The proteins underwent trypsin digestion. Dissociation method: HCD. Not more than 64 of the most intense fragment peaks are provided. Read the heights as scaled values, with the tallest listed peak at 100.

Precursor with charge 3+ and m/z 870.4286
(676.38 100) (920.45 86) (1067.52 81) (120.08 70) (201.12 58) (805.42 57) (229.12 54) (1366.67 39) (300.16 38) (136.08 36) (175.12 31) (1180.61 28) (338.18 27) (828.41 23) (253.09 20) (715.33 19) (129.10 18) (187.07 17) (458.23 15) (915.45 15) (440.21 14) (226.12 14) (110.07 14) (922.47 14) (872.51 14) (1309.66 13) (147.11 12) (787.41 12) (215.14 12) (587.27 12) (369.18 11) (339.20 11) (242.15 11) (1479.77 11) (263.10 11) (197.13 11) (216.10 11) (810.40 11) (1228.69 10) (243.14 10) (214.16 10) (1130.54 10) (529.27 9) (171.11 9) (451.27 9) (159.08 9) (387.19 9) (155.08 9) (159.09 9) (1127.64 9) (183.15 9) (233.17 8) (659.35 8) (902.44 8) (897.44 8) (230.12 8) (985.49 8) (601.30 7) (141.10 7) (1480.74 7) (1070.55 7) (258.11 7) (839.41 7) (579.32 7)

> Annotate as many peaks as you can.
676.38 y5; 920.45 y7; 1067.52 y8; 120.08 imm. F; 201.12 a2; 805.42 y6; 229.12 b2; 1366.67 y11; 300.16 b3; 136.08 imm. Y; 175.12 y1; 1180.61 y9; 338.18 y2; 828.41 b8; 715.33 b7; 187.07 internal GE; 458.23 b5; 915.45 b9; 440.21 b5-18; 226.12 internal PQ; 1309.66 y10; 787.41 y6-18; 215.14 internal EL-28; 587.27 b6; 369.18 b4-18; 339.20 internal PQI; 242.15 internal QL; 263.10 internal FD; 216.10 internal SQ; 810.40 b8-18; 243.14 internal EL; 214.16 internal QL-28; 1130.54 b11; 171.11 internal IG; 451.27 y3; 159.08 internal AS; 387.19 b4; 659.35 y5-17; 902.44 y7-18; 897.44 b9-18; 258.11 internal EQ; 839.41 y14-17^2+; 579.32 y4

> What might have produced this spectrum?
DLASAEQLSSQIGELFDEPQIYR (99%)

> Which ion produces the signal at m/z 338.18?
The peak at m/z 338.18 comes from y2, that is, the last 2 residues (YR), charge 1+.